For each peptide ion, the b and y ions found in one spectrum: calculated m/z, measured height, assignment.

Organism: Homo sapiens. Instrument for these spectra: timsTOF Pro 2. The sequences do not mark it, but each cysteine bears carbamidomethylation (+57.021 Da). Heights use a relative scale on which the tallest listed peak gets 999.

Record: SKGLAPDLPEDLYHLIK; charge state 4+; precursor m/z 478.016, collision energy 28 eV
1030.557 <999> <y8>
901.514 <914> <y7>
510.340 <796> <y4>
457.277 <186> <b5>
669.357 <169> <b7>

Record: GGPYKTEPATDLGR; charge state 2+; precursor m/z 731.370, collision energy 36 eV
729.389 <999> <y7>
959.479 <922> <y9>
503.261 <615> <b5>
345.224 <487> <y3>
1117.516 <474> <b11>
561.299 <307> <y5>
858.432 <307> <y8>
604.309 <295> <b6>
733.352 <192> <b7>

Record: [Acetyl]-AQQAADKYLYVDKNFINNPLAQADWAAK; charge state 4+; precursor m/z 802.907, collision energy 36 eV
860.426 <999> <y8>
597.793 <896> <b10++>
535.785 <836> <y10++>
789.389 <740> <y7>
516.261 <688> <b9++>
370.172 <659> <b3>
1070.563 <614> <y10>
590.293 <599> <y5>
441.209 <592> <b4>
955.986 <577> <b16++>
1031.516 <466> <b9>
1146.095 <466> <y20++>
661.330 <429> <y6>
1008.021 <422> <y18++>
1089.553 <407> <y19++>
430.717 <400> <y8++>
1293.647 <370> <b11>
973.510 <355> <y9>
899.444 <311> <b15++>
647.327 <289> <b11++>
1013.007 <289> <b17++>
1194.579 <281> <b10>
1070.029 <274> <b18++>
1408.674 <274> <b12>
378.188 <229> <b7++>
459.719 <229> <b8++>
475.266 <222> <y4>
825.910 <222> <b14++>
295.650 <163> <y5++>
900.973 <155> <y16++>
1118.555 <155> <b19++>
1184.606 <155> <y11>
1274.645 <96> <b22++>
512.246 <89> <b5>
627.273 <81> <b6>
755.368 <81> <b7>
289.187 <74> <y3>
918.432 <74> <b8>

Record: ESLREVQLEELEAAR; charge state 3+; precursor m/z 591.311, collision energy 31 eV
559.320 <999> <y5>
446.236 <987> <y4>
688.362 <787> <y6>
317.193 <652> <y3>
842.437 <552> <b7>
478.264 <441> <b8++>
930.489 <388> <y8>
714.378 <370> <b6>
817.405 <317> <y7>
486.267 <294> <b4>
409.206 <217> <y7++>
542.785 <182> <b9++>
799.407 <165> <b14++>
308.158 <141> <b5++>
1213.606 <135> <b10>
955.521 <82> <b8>
615.310 <71> <b5>
1084.563 <59> <b9>

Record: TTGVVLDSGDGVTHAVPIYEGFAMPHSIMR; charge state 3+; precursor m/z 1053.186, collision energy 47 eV
643.334 <999> <y5>
1294.107 <932> <y24++>
458.261 <819> <b5>
803.907 <775> <b17++>
874.437 <752> <y15++>
571.345 <719> <b6>
740.387 <696> <y6>
978.485 <696> <y17++>
260.124 <685> <b3>
370.697 <662> <y6++>
1275.597 <651> <y11>
942.465 <640> <y8>
1648.797 <618> <y14>
506.276 <584> <y4>
573.781 <561> <y10++>
670.328 <561> <b14++>
705.847 <561> <b15++>
860.449 <539> <b18++>
1144.066 <539> <b23++>
436.217 <528> <y7++>
824.902 <505> <y14++>
945.452 <483> <b10>
1146.555 <483> <y10>
755.381 <449> <b16++>
941.981 <427> <b19++>
1449.718 <427> <y27++>
1478.228 <427> <y28++>
1236.594 <382> <y23++>
1108.547 <370> <b22++>
1350.649 <337> <y25++>
871.428 <326> <y7>
1509.754 <326> <b16>
1193.078 <314> <y22++>
1400.183 <314> <y26++>
1029.008 <303> <y18++>
545.270 <292> <y9++>
1528.752 <292> <y29++>
359.193 <258> <b4>
1035.013 <258> <b21++>
638.302 <247> <y11++>
1209.586 <247> <b24++>
1326.642 <225> <b26++>
686.372 <123> <b7>
1438.661 <123> <y12>

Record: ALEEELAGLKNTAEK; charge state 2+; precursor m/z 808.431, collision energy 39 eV
860.484 <999> <y8>
685.340 <967> <b6>
756.377 <919> <b7>
314.171 <902> <b3>
572.256 <886> <b5>
1054.578 <822> <b10>
347.193 <677> <y3>
1044.605 <677> <y10>
931.521 <644> <y9>
1168.621 <419> <b11>
1269.668 <419> <b12>
926.483 <370> <b9>
1173.647 <370> <y11>
1302.690 <370> <y12>
690.378 <258> <y6>
1431.733 <193> <y13>
448.240 <177> <y4>
1469.748 <177> <b14>
443.214 <161> <b4>
562.283 <161> <y5>

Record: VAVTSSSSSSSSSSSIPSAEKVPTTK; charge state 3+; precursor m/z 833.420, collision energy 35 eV
529.298 <999> <y10++>
1115.040 <928> <y23++>
1164.574 <757> <y24++>
977.484 <699> <y20++>
545.329 <500> <y5>
802.467 <485> <y7>
270.181 <428> <b3>
446.261 <342> <y4>
458.261 <342> <b5>
1057.589 <285> <y10>
1064.516 <185> <y22++>
545.293 <171> <b6>

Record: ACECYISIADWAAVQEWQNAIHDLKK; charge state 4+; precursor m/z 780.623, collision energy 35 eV
840.447 <999> <y14++>
969.005 <584> <y16++>
875.965 <531> <y15++>
1062.037 <531> <y18++>
503.319 <404> <y4>
361.118 <351> <b3>
824.499 <234> <y7>
938.542 <234> <y8>

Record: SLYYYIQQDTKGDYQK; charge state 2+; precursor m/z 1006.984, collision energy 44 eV
364.187 <999> <b3>
527.250 <709> <b4>
438.235 <590> <y3>
610.283 <590> <y5>
690.313 <449> <b5>
1210.570 <437> <y10>
839.426 <416> <y7>
738.378 <376> <y6>
954.453 <354> <y8>
803.397 <336> <b6>
1575.733 <275> <b13>
1486.717 <263> <y12>
1059.515 <247> <b8>
1082.511 <220> <y9>
1174.542 <214> <b9>
1323.654 <174> <y11>
201.123 <140> <b2>
931.456 <131> <b7>
275.171 <82> <y2>
1460.706 <82> <b12>
1649.781 <73> <y13>
1403.684 <70> <b11>
1275.589 <34> <b10>
553.262 <31> <y4>

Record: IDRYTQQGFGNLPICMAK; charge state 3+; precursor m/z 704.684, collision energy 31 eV
719.358 <999> <y6>
509.221 <417> <y4>
481.738 <381> <b8++>
453.227 <372> <b7++>
942.466 <327> <y16++>
389.198 <273> <b6++>
697.347 <269> <b12++>
1003.506 <264> <y9>
473.746 <251> <y8++>
962.469 <251> <b8>
640.805 <242> <b11++>
777.389 <237> <b6>
555.272 <220> <b9++>
622.305 <206> <y5>
905.448 <206> <b7>
416.725 <170> <y7++>
385.219 <166> <b3>
649.330 <152> <b5>
360.183 <148> <y6++>
832.442 <139> <y7>
349.190 <121> <y3>
946.485 <121> <y8>
1393.686 <116> <b12>
604.302 <112> <y11++>
1280.602 <112> <b11>
999.980 <99> <y17++>
583.783 <94> <b10++>
1166.559 <58> <b10>
1150.575 <54> <y10>
1207.596 <54> <y11>
548.283 <49> <b4>
575.791 <45> <y10++>
1109.537 <45> <b9>